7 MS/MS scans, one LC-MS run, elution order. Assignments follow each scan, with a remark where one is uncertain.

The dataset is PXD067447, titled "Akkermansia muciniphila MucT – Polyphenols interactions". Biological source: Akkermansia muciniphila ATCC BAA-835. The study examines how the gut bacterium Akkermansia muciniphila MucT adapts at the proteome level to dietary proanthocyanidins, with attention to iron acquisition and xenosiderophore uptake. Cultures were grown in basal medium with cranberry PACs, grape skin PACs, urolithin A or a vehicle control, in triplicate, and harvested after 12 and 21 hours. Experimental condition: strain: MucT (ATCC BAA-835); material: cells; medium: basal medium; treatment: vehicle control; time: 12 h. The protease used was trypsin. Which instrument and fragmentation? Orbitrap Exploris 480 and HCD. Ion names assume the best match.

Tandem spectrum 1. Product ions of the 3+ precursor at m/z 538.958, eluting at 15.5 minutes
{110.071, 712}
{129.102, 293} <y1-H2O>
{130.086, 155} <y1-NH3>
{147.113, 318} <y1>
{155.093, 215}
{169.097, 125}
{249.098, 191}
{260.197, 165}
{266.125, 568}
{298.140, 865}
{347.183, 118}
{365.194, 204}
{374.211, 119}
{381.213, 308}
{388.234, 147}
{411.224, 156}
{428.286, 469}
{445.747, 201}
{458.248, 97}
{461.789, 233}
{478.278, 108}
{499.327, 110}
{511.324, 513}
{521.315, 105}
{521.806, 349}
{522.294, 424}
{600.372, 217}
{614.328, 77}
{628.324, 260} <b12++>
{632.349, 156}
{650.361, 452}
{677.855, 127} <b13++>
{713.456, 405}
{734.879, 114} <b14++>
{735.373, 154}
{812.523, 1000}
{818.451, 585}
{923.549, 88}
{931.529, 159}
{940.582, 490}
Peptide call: RIAAGCGRPLMEVNK 90%
Bond coverage: 3 of 14 | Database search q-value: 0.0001 | Residues whose order the peaks leave open: R1-E12
Probably co-isolated: HQVLTAPAIK, 2+, precursor 539.32. Ions: y2 260.197, b2 266.125, b3 365.194, y4 428.286, b4 478.278, y5 499.327, y6 600.372, b6 650.361, y7 713.456, y8 812.523, b8 818.451, y9 940.582

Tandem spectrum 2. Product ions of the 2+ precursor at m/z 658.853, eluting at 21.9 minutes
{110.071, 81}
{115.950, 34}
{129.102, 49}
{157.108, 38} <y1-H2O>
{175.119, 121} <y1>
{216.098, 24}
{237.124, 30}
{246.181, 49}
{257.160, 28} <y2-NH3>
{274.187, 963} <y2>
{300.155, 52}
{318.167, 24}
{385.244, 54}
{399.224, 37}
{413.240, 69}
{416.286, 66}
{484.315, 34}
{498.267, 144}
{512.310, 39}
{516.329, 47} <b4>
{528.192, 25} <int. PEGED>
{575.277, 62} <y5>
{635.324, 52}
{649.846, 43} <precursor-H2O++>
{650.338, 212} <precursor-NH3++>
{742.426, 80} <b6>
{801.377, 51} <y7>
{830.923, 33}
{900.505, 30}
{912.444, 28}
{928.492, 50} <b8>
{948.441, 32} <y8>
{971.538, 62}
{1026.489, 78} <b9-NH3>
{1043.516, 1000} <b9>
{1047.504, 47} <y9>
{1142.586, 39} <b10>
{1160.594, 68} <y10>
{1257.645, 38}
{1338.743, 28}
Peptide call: RIVFPEGEDVR 99%
Bond coverage: 8 of 10 | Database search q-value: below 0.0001 | Residues whose order the peaks leave open: P5-E6, G7-E8
Probably co-isolated: ILDARENLSVQVHPPER, 3+, precursor 658.36. Ions: b4 413.240, y4 498.267, y5 635.324, b12 1338.743

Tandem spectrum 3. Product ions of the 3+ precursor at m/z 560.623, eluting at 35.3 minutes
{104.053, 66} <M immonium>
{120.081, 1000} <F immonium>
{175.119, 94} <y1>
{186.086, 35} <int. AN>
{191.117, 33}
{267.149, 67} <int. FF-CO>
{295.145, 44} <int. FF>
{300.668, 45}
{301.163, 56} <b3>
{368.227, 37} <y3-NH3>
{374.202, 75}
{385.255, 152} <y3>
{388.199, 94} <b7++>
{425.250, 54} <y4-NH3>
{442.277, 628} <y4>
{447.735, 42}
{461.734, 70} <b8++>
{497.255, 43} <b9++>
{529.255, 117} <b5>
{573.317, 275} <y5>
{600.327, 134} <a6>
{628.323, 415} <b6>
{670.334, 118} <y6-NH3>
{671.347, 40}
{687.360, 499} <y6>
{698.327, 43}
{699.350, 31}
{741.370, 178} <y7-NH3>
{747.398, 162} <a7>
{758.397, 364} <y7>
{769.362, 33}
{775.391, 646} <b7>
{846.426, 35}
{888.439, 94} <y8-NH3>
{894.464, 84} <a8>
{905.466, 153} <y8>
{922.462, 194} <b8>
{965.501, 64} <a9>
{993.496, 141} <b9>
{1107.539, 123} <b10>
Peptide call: GSRPMVFFANMGPLR 99%
Bond coverage: 10 of 14 | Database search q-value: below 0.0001 | Residues whose order the peaks leave open: G1-R3, P4-M5, P13-L14

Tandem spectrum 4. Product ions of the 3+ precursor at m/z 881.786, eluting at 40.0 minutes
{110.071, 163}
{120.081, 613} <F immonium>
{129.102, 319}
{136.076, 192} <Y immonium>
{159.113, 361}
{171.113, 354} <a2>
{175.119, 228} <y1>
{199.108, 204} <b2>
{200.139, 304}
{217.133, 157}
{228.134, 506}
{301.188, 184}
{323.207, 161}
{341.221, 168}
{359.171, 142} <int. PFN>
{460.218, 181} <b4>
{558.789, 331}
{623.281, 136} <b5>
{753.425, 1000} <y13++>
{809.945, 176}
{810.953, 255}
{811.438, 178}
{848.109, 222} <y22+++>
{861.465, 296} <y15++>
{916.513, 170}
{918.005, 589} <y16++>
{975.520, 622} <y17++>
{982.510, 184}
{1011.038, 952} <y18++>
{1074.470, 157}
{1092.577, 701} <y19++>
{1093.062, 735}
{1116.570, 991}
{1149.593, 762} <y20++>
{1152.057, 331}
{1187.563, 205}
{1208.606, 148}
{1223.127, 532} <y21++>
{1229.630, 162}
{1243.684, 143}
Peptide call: TPFNYADLTDYREGQITSLALVR 90%
Bond coverage: 10 of 22 | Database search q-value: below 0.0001 | Residues whose order the peaks leave open: T9-D10, Y11-V22

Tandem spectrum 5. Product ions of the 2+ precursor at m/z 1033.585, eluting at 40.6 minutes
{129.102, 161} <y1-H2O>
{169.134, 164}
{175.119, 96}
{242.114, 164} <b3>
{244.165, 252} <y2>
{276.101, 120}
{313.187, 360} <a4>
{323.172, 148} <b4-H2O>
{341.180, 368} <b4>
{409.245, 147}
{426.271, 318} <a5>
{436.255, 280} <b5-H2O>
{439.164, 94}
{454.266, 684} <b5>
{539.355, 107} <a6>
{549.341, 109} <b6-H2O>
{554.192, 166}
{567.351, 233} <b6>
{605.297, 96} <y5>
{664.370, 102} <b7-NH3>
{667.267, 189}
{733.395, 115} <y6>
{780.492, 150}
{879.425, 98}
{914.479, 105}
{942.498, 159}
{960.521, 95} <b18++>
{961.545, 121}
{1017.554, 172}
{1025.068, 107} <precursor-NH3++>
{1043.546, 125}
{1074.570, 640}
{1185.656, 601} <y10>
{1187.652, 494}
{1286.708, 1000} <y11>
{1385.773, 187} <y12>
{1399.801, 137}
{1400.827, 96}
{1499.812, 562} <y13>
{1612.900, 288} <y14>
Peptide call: SGPVLINVTPELLKTMEPK 99%
Bond coverage: 11 of 18 | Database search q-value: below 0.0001 | Residues whose order the peaks leave open: S1-P3, P10-L13, T15-E17

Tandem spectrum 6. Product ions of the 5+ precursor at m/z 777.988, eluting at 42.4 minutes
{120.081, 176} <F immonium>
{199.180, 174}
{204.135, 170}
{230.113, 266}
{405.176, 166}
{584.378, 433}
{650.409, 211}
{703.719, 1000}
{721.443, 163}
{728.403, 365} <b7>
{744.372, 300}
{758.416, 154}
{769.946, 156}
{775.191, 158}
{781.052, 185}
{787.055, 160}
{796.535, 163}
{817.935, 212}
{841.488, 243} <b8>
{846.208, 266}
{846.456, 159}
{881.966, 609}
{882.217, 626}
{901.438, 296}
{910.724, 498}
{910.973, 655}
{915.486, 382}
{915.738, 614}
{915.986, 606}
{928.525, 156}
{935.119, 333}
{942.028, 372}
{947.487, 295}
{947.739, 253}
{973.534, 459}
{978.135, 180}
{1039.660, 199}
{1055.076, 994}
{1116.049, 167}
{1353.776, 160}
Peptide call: LRVNTGSLNETDDIQGVSHFLEHMVFNGSTHFKR 60%
Probably co-isolated: DAAFLDKLVPVALGK, 2+, precursor 778.96. Ions: y2 204.135, b4 405.176, y6 584.378, y8 796.535, b9 973.534, b13 1353.776

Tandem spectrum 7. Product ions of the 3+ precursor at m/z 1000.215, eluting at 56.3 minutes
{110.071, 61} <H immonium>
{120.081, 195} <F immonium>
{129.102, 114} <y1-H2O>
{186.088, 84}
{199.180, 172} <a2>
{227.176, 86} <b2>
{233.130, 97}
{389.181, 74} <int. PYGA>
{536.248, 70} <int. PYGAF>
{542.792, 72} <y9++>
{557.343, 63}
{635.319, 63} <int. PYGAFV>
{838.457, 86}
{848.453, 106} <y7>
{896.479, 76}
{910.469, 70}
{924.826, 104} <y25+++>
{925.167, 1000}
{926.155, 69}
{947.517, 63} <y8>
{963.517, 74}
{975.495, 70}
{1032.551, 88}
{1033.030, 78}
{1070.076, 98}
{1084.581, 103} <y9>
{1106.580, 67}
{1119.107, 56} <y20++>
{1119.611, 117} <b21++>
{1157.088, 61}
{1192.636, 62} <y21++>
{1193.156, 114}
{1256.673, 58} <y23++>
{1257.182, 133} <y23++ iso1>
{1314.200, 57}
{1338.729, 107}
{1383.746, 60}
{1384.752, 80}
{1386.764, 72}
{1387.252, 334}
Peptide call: LLPYGAFVELEKGVEGLVHVSELSWVK 90%
Bond coverage: 8 of 26 | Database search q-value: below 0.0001 | Residues whose order the peaks leave open: P3-Y4, G5-A6, V8-V18, E22-K27